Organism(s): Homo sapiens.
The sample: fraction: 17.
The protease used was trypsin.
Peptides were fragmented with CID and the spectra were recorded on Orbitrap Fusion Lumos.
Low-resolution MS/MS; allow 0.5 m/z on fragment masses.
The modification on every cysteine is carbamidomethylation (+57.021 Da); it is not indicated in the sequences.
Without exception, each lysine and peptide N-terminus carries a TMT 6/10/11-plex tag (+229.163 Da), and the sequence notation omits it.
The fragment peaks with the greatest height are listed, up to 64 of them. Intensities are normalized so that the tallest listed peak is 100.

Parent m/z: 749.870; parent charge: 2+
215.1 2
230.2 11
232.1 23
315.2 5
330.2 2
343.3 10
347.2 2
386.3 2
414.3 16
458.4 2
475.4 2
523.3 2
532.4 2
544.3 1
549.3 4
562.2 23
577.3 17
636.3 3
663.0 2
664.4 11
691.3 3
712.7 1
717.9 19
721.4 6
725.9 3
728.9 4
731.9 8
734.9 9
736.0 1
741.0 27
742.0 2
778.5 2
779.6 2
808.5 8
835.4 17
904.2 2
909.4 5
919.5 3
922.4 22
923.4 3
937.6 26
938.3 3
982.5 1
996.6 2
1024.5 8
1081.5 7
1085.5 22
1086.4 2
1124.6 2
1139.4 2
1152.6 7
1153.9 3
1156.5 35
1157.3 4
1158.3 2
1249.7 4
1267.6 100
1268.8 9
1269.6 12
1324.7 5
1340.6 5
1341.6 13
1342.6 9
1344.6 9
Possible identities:
1. LAYSGSESGADGR, probability 99%
Mods: only the fixed ones | Theoretical neutral mass: 1497.7262 Da | Intensity explained: 76% | Cleavages seen: 12 of 12 | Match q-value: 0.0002 | Protein match: Uncharacterized protein KIAA0930 (KIAA0930, Q6ICG6) | Residues: 59-71 | Taxon: Homo sapiens | Order taken from the database: none
Identified fragments: 232.1 -> y2, 315.2 -> a1, 343.3 -> b1, 347.2 -> y3, 386.3 -> a2, 414.3 -> b2, 544.3 -> y6-H2O, 549.3 -> a3, 562.2 -> y6, 577.3 -> b3, 636.3 -> a4, 664.4 -> b4, 691.3 -> y7, 721.4 -> b5, 741.0 -> precursor-H2O(2+), 808.5 -> b6, 835.4 -> y9, 909.4 -> a7, 919.5 -> b7-H2O, 922.4 -> y10, 923.4 -> y10+i, 937.6 -> b7, 1024.5 -> b8, 1081.5 -> b9, 1085.5 -> y11, 1086.4 -> y11+i, 1152.6 -> b10, 1156.5 -> y12, 1157.3 -> y12+i, 1249.7 -> b11-H2O, 1267.6 -> b11, 1268.8 -> b11+i, 1324.7 -> b12